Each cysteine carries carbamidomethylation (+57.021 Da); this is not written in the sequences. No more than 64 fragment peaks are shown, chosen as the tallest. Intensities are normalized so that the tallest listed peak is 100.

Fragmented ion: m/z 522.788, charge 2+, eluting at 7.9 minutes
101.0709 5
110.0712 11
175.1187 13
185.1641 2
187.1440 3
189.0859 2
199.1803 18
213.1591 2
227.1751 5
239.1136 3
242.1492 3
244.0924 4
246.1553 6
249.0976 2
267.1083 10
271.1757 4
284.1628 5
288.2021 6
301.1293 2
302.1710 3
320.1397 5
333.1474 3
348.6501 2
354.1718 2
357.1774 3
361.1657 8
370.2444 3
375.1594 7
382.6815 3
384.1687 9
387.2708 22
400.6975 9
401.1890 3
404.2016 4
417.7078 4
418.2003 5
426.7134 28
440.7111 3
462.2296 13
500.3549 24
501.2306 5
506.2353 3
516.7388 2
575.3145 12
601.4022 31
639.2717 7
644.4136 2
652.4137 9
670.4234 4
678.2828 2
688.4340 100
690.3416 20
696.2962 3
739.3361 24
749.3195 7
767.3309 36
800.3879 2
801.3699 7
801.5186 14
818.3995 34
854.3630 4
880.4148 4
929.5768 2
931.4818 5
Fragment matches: Q immonium at 101.0709 | y(1) at 175.1187 | a(2) at 199.1803 | b(2) at 227.1751 | y(2) at 246.1553 | internal LQD at 357.1774 | y(7)-H2O^2 at 400.6975 | y(7)-NH3^2 at 401.1890 | y(4) at 462.2296 | y(5) at 575.3145 | y(6) at 690.3416 | y(7)-H2O at 800.3879 | y(7)-NH3 at 801.3699 | y(7) at 818.3995 | y(8) at 931.4818
Putative peptide: LLQDISEAR
Confidence in the match: very high
Not ruled out: -
Mods: none
Formula: C44H77N13O16
Intensity explained: 25%
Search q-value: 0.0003
Precursor neutral mass: 1043.561 Da
Residues whose order the peaks leave open: S6-E7

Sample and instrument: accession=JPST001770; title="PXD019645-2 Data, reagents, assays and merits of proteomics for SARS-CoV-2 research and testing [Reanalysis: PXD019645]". The proteins were cleaved with trypsin. Instrument for these spectra: Orbitrap Fusion Lumos.